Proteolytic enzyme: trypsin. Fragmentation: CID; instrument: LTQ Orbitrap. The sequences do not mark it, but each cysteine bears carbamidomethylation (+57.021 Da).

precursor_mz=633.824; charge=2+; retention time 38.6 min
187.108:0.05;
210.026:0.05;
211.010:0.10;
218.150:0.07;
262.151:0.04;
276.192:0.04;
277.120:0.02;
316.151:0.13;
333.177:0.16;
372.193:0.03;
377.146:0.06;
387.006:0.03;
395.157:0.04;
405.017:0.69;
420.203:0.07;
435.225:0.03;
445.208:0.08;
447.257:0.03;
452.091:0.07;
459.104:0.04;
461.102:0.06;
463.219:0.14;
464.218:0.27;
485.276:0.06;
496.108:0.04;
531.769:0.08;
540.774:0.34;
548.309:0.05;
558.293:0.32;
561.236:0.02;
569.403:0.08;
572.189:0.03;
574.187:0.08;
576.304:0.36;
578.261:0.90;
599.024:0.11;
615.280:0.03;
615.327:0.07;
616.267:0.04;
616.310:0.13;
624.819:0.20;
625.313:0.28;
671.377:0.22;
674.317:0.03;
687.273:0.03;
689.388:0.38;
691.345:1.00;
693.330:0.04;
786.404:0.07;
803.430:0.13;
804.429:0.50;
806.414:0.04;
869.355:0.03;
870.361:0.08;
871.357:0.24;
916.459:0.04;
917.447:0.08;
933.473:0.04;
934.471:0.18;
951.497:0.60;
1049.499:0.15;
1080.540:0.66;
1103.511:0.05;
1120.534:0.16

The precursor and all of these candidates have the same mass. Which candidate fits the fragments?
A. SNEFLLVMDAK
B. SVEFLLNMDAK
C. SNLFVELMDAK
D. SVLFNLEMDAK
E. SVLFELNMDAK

Answer: B
Matched b and y ion counts: 7 for A, 18 for B, 7 for C, 11 for D and 15 for E.

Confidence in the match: 99%
Labelled peaks:
b2	187.108
y2	218.150
int(EF)	277.120
b3	316.151
y3	333.177
a4	435.225
b4-H2O	445.208
b4	463.219
y4	464.218
y9-H2O(2+)	531.769
y9(2+)	540.774
a5	548.309
b5-H2O	558.293
y5-NH3	561.236
b5	576.304
y5	578.261
precursor-H2O(2+)	624.819
precursor-NH3(2+)	625.313
b6-H2O	671.377
y6-NH3	674.317
b6	689.388
y6	691.345
b7-NH3	786.404
b7	803.430
y7	804.429
b8-H2O	916.459
b8-NH3	917.447
b8	934.471
y8	951.497
b9	1049.499
y9	1080.540
b10-NH3	1103.511
b10	1120.534